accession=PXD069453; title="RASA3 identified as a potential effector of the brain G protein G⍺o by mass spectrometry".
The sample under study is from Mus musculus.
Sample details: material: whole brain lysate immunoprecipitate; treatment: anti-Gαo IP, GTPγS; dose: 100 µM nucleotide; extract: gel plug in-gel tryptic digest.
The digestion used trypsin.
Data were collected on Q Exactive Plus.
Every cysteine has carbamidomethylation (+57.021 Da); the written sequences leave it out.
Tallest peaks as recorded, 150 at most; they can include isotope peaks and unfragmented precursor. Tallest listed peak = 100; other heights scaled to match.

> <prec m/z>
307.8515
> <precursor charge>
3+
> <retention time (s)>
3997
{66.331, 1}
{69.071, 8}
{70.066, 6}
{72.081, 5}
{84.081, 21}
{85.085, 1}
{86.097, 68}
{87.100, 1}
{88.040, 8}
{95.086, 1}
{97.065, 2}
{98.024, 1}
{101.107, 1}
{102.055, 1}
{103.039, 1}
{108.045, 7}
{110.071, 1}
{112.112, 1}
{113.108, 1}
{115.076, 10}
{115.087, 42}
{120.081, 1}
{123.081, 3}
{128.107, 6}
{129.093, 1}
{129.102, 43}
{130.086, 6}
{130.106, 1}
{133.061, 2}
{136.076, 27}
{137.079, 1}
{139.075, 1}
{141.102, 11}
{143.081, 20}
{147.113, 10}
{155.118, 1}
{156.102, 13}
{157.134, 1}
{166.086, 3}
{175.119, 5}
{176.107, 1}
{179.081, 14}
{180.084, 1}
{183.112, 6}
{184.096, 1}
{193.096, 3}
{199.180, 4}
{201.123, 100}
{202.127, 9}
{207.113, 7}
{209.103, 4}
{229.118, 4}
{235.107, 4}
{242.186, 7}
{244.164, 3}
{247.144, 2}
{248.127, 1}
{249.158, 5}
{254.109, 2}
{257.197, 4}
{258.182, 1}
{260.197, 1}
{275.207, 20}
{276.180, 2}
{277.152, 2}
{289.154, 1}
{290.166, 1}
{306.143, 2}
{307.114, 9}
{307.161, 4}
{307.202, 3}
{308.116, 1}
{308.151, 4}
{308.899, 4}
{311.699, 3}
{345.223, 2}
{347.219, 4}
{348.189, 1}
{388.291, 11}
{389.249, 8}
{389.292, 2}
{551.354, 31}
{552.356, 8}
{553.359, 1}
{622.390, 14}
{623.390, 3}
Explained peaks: 147.113 [y_1+], 275.207 [y_2+], 388.291 [y_3+], 551.354 [y_4+], 276.180 [y_4++], 622.390 [y_5+], 311.699 [y_5++], 347.219 [y_6++], 229.118 [b_2+], 129.102 [y_1-H2O+], 130.086 [y_1-NH3+], 257.197 [y_2-H2O+], 258.182 [y_2-NH3+], 88.040 [a_1+], 201.123 [a_2+], 115.087 [int(AA-CO)], 143.081 [int(AA)], 207.113 [int(AY-CO)], 235.107 [int(AY)], 242.186 [int(IK)], 249.158 [int(YI-CO)], 277.152 [int(YI)], 306.143 [int(AAY)], 348.189 [int(AYI)], 84.081 [immonium K-NH3], 86.097 [immonium L/I], 101.107 [immonium K], 136.076 [immonium Y], 85.085 [immonium K-NH3 M+1], 87.100 [immonium L/I M+1], 130.106 [y_1-H2O+ M+1], 137.079 [immonium Y M+1], 202.127 [a_2+ M+1], 389.292 [y_3+ M+1], 552.356 [y_4+ M+1], 553.359 [y_4+ M+2], 623.390 [y_5+ M+1]
Candidate sequences:
1. DIAAYIKK	0.99
Elemental formula: C43H72N10O12
Theoretical neutral mass: 920.5331 Da
Matched intensity: 74%
Source protein: Dynein light chain 2, cytoplasmic (Dynll2, Q9D0M5)
Protein positions: 37-44
Species: Mus musculus
Measured neutral mass: 920.533 Da
Order not fixed by the main ion series: D1-I2